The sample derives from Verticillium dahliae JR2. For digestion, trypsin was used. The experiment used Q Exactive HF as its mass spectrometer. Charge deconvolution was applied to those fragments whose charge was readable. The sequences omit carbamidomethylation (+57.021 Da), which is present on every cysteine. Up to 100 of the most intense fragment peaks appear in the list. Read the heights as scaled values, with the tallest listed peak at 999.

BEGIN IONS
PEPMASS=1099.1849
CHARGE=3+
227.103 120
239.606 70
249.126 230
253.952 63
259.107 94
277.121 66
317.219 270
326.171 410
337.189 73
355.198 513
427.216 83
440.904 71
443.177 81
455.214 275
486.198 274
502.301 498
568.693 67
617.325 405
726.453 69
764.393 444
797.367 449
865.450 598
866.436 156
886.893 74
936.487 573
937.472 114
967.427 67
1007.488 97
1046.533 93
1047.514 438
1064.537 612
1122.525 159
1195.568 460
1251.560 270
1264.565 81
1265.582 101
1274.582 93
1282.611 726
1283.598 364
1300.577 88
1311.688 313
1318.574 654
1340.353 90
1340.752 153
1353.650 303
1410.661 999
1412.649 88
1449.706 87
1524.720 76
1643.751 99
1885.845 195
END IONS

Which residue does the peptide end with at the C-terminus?
That is lysine (K).

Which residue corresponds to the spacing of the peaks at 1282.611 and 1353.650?
The gap is 71.039, which matches alanine (A), residue mass 71.037.

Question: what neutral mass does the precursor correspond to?
Subtract 1.00728 from the m/z and multiply the result by 3: 3294.533 Da.

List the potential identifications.
EFGSTPEKPEDTPLDELGASMQATFDGQLGK, near certain, 99%

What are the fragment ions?
227.103 is int. PE, 249.126 is a2, 259.107 is b2-H2O, 277.121 is b2, 317.219 is y3, 326.171 is int. PLD, 337.189 is int. PEK-H2O, 355.198 is int. PEK, 427.216 is int. DTPL, 443.177 is int. PEDT, 455.214 is int. PLDE, 502.301 is y5, 617.325 is y6, 764.393 is y7, 865.450 is y8, 886.893 is b16++, 936.487 is y9, 1007.488 is b19++, 1046.533 is y10-H2O, 1047.514 is y10-NH3, 1064.537 is y10, 1195.568 is y11, 1265.582 is y12-NH3, 1282.611 is y12, 1300.577 is b12-H2O, 1318.574 is b12, 1353.650 is y13, 1410.661 is y14, 1643.751 is b15, 1885.845 is b17